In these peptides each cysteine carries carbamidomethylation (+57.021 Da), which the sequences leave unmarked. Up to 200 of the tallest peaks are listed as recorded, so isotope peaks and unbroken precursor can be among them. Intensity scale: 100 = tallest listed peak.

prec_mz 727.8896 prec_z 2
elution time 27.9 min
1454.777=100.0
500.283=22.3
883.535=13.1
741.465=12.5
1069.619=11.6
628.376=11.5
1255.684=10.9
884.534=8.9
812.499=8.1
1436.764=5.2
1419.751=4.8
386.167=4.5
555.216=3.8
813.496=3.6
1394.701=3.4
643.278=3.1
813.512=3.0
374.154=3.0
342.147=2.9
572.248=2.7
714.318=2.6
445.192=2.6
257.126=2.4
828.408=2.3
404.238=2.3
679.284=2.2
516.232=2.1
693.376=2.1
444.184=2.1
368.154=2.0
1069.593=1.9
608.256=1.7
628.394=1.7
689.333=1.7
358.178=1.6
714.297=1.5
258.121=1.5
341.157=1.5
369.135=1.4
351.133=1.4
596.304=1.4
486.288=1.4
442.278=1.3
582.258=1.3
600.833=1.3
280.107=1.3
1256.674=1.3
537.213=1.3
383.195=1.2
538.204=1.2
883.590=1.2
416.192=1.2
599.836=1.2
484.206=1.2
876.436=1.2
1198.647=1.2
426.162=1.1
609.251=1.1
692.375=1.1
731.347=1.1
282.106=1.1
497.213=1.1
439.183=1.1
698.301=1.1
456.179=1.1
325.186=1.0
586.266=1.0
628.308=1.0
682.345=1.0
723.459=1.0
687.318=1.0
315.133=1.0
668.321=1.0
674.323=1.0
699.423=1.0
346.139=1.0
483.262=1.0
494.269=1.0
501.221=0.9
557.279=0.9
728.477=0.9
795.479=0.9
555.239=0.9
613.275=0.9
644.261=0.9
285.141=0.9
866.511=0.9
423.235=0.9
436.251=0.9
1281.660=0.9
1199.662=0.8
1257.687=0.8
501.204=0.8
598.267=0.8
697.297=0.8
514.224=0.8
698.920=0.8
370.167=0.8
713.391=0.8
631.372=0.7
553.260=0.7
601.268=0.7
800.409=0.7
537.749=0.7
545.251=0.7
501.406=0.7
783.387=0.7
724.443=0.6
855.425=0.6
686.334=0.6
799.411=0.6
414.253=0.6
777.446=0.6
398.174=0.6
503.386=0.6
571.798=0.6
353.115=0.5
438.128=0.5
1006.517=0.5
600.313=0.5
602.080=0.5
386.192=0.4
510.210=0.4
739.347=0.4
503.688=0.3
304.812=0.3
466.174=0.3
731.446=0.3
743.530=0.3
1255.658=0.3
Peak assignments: 257.126 (b3), 315.133 (QGE internal), 368.154 (b4-H2O), 369.135 (b4-NH3), 386.167 (b4), 442.278 (y8^2+), 483.262 (y4-NH3), 500.283 (y4), 555.216 (b5-NH3), 572.248 (b5), 599.836 (y10^2+), 628.376 (y5), 643.278 (b6), 692.375 (y12^2+), 697.297 (b7-NH3), 714.318 (b7), 723.459 (y6-H2O), 724.443 (y6-NH3), 741.465 (y6), 795.479 (y7-NH3), 812.499 (y7), 813.496 (y7 iso1), 866.511 (y8-NH3), 883.535 (y8), 884.534 (y8 iso1), 1069.619 (y9), 1198.647 (y10), 1255.684 (y11), 1454.777 (precursor)
Possible identities:
- AQGEWAALKPVER - high, 99%
Mods: none; Monoisotopic mass: 1453.7678 Da; Mass error: -2.1 ppm; Explained intensity: 66%; Cleavages seen: 9 of 12; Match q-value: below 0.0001; Protein match: Betaine aldehyde dehydrogenase (betB, Q57EI0); Position in protein: 56-68; Measured neutral mass: 1453.765 Da; Residues whose order the peaks leave open: P10-R13

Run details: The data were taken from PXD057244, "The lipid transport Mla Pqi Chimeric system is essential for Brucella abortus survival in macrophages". Species: Brucella abortus. Experimental condition: material: cell lysate; extract: Strep-tag affinity pull-down of MpcA (MagStrep XT beads). Peptides were generated by digestion with trypsin. Mass spectrometer: timsTOF Pro.